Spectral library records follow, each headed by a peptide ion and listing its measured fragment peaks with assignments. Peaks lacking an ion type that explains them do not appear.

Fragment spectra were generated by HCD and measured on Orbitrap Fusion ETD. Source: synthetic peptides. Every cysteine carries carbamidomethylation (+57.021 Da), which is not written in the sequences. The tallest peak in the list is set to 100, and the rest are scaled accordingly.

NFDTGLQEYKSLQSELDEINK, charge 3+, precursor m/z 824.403
    101.071; 4 (Imm-Q)
    120.081; 30 (Imm-F)
    129.102; 26 (y1-H2O)
    130.086; 3 (y1-NH3)
    136.076; 3 (Imm-Y)
    147.113; 6 (y1)
    234.123; 100 (a2)
    242.150; 4 (int LQ)
    243.146; 3 (y2-H2O)
    244.129; 6 (y2-NH3)
    245.095; 12 (b2-NH3)
    256.093; 6 (int DTG-H2O)
    258.108; 8 (int QE)
    261.156; 35 (y2)
    262.118; 37 (b2)
    263.102; 3 (int FD)
    274.103; 4 (int DTG)
    292.166; 6 (int YK)
    299.171; 3 (int GLQ)
    358.161; 6 (int ELD)
    359.134; 3 (b3-H2O)
    360.118; 7 (b3-NH3)
    364.151; 3 (int FDT)
    374.240; 15 (y3)
    377.145; 15 (b3)
    387.187; 4 (int DTGL)
    400.218; 3 (int TGLQ)
    421.166; 3 (int QEY)
    428.213; 3 (int GLQE)
    445.199; 3 (int SELD)
    461.164; 3 (b4-NH3)
    478.194; 5 (b4)
    485.274; 4 (y4-H2O)
    503.281; 17 (y4)
    518.185; 4 (b5-NH3)
    529.260; 6 (y9-H2O²⁺)
    535.209; 3 (b5)
    618.308; 15 (y5)
    631.275; 2 (b6-NH3)
    648.295; 4 (b6)
    731.392; 16 (y6)
    783.905; 8 (y13²⁺)
    839.414; 4 (y14-H2O²⁺)
    839.928; 3 (y14-H2O²⁺ 13C)
    848.422; 7 (y14²⁺)
    860.432; 9 (y7)
    903.457; 6 (y15-H2O²⁺)
    903.942; 16 (y15-NH3²⁺)
    912.453; 11 (y15²⁺)
    930.446; 2 (y8-NH3)
    947.467; 28 (y8)
    968.997; 5 (y16²⁺)
    997.506; 16 (y17²⁺)
    1039.517; 4 (y18-NH3²⁺)
    1048.031; 20 (y18²⁺)
    1057.516; 3 (y9-H2O)
    1058.499; 9 (y9-NH3)
    1075.523; 14 (y9)
    1096.543; 5 (y19-H2O²⁺)
    1097.038; 11 (y19-H2O²⁺ 13C)
    1105.546; 32 (y19²⁺)
    1188.604; 6 (y10)
    1275.641; 19 (y11)
    1403.728; 6 (y12)
Match probability: 0.99

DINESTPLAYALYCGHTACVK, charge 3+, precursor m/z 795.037
    102.055; 3 (Imm-E)
    129.102; 4 (y1-H2O)
    130.086; 3 (y1-NH3)
    136.076; 8 (Imm-Y)
    147.113; 6 (y1)
    183.149; 14 (int PL-CO)
    201.123; 100 (a2)
    211.144; 17 (int PL)
    216.097; 13 (int NE-CO)
    226.082; 15 (int NE-H2O)
    228.134; 3 (int IN)
    229.118; 25 (b2)
    235.108; 4 (int AY)
    244.092; 37 (int NE)
    246.180; 4 (y2)
    282.181; 22 (int PLA)
    294.181; 2 (int TPL-H2O)
    306.145; 4 (int AYA)
    312.192; 3 (int TPL)
    313.114; 11 (int NES-H2O)
    325.148; 3 (b3-H2O)
    331.124; 6 (int NES)
    343.160; 21 (b3)
    348.190; 3 (int LAY)
    383.230; 5 (int TPLA)
    406.211; 9 (y3)
    419.228; 3 (int LAYA)
    444.209; 3 (a4)
    445.247; 8 (int PLAY)
    455.177; 3 (b4-NH3)
    472.202; 13 (b4)
    477.249; 7 (y4)
    478.259; 2 (y4 13C)
    516.281; 12 (int PLAYA)
    548.240; 3 (y9²⁺)
    578.294; 11 (y5)
    604.782; 4 (y10²⁺)
    629.365; 8 (int PLAYAL)
    640.296; 7 (y11²⁺)
    642.277; 3 (b6-H2O)
    715.354; 8 (y6)
    721.830; 9 (y12²⁺)
    772.377; 17 (y7)
    813.887; 5 (y14²⁺)
    862.417; 56 (y15²⁺)
    903.935; 3 (y16-H2O²⁺)
    912.938; 7 (y16²⁺)
    932.407; 29 (y8)
    947.457; 3 (y17-H2O²⁺)
    956.459; 7 (y17²⁺)
    956.965; 9 (y17²⁺ 13C)
    1020.966; 2 (y18²⁺)
    1077.997; 3 (y19²⁺)
    1078.505; 5 (y19²⁺ 13C)
    1095.468; 36 (y9)
    1208.556; 25 (y10)
    1279.588; 23 (y11)
    1442.657; 18 (y12)
    1513.700; 10 (y13)
    1514.683; 6 (y13 13C)
    1723.828; 4 (y15)
Match probability: 0.90

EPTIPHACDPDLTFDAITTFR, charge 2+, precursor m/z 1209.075
    175.119; 2 (y1)
    207.123; 5 (int PH-CO)
    235.119; 19 (int PH)
    306.157; 2 (int PHA)
    310.139; 8 (b3-H2O)
    328.152; 3 (b3)
    423.229; 3 (y3)
    441.233; 2 (b4)
    484.160; 2 (int HACD)
    524.284; 2 (y4)
    546.302; 2 (int PTIPH)
    581.213; 17 (int PHACD)
    657.336; 6 (b6-H2O)
    675.344; 2 (b6)
    708.404; 17 (y6)
    728.370; 2 (b7-H2O)
    823.421; 2 (y7)
    888.410; 2 (b8-H2O)
    940.434; 10 (y16²⁺)
    979.962; 5 (y17-H2O²⁺)
    988.962; 100 (y17²⁺)
    1003.426; 12 (b9-H2O)
    1021.433; 5 (b9)
    1045.500; 5 (y18²⁺)
    1071.547; 6 (y9)
    1096.018; 3 (y19²⁺)
    1184.633; 12 (y10)
    1200.074; 71 (p-H2O²⁺)
    1396.709; 41 (y12)
    1511.746; 5 (y13)
    1671.766; 8 (y14)
    1742.787; 8 (y15)
    1976.913; 3 (y17)
Match probability: 0.99

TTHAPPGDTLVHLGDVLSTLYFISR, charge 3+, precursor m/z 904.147
    110.071; 22 (Imm-H)
    120.081; 3 (Imm-F)
    175.119; 5 (y1)
    181.108; 5 (int HA-CO)
    201.122; 2 (int LS)
    209.103; 21 (int HA)
    213.158; 2 (int LV)
    262.151; 1 (y2)
    300.189; 1 (int VLS)
    310.151; 2 (int THA)
    322.151; 9 (b3-H2O)
    340.161; 39 (b3)
    367.163; 7 (int PPGD)
    383.200; 10 (a4)
    393.188; 2 (b4-H2O)
    411.198; 40 (b4)
    522.301; 2 (y4)
    581.292; 5 (int PPGDTL)
    614.308; 6 (b12²⁺)
    662.330; 2 (b7)
    670.845; 3 (b13²⁺)
    685.364; 6 (y5)
    756.869; 3 (b15²⁺)
    798.452; 3 (y6)
    810.934; 10 (y14²⁺)
    836.776; 3 (y23³⁺)
    898.468; 2 (p-NH3³⁺)
    898.817; 2 (p-NH3³⁺ 13C)
    899.500; 2 (y7)
    967.529; 6 (y17²⁺)
    969.520; 2 (y8-NH3)
    986.525; 14 (y8)
    991.472; 2 (b10)
    1053.561; 7 (y19²⁺)
    1090.551; 8 (b11)
    1099.603; 13 (y9)
    1100.623; 6 (y9 13C)
    1102.097; 11 (y20²⁺)
    1141.606; 7 (y21-H2O²⁺)
    1150.624; 100 (y21²⁺)
    1177.653; 2 (y22-NH3²⁺)
    1186.141; 10 (y22²⁺)
    1198.688; 12 (y10)
    1313.694; 6 (y11)
    1370.721; 21 (y12)
    1483.816; 12 (y13)
    1620.861; 8 (y14)
Match probability: 0.99